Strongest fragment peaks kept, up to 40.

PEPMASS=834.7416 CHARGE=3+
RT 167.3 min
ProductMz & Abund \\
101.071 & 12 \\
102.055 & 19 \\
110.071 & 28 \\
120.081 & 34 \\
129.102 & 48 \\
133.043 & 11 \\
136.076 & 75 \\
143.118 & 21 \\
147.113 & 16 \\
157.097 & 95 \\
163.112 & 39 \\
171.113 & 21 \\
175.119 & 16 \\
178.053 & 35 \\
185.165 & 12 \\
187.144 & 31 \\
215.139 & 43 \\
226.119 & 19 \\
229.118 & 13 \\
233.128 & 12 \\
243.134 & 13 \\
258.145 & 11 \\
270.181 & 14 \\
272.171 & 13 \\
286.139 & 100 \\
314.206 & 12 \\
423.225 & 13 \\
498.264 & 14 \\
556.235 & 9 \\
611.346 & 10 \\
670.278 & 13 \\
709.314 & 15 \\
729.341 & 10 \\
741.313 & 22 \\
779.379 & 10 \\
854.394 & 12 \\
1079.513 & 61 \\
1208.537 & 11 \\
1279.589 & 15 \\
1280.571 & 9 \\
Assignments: y1 at 175.119; y5 at 670.278; y6 at 741.313; y7 at 854.394; y9 at 1079.513; y10 at 1208.537; y11 at 1279.589; b1 at 157.097; b2 at 286.139; a1 at 129.102; a2 at 258.145; int GL-CO at 143.118; int GL at 171.113; int PQ at 226.119; int EV at 229.118; int PTDGNA at 556.235; imm(Q) at 101.071; imm(E) at 102.055; imm(F) at 120.081; imm(C(cam)) at 133.043
Peptide: (+43.01)-LEVPTDGNAGLLAEPQIAMFC(+57.02)GR
Certainty: 90%
Other candidates: none close
PTMs: carbamylation on the N-terminus and carbamidomethylation on C21
Elemental formula: C107H172N30O35S2
Intensity explained: 57%
Source protein: Amyloid-beta precursor protein (APP, P05067)
Protein positions: 18-40
Precursor neutral mass: 2501.203 Da
Order taken from the database: V3-L12, P15-Q16, M19-G22

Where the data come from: The sample under study is from Homo sapiens. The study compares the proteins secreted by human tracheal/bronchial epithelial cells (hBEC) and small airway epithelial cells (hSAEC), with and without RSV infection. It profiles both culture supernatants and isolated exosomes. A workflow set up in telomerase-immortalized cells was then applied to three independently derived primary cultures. Fragmentation = HCD.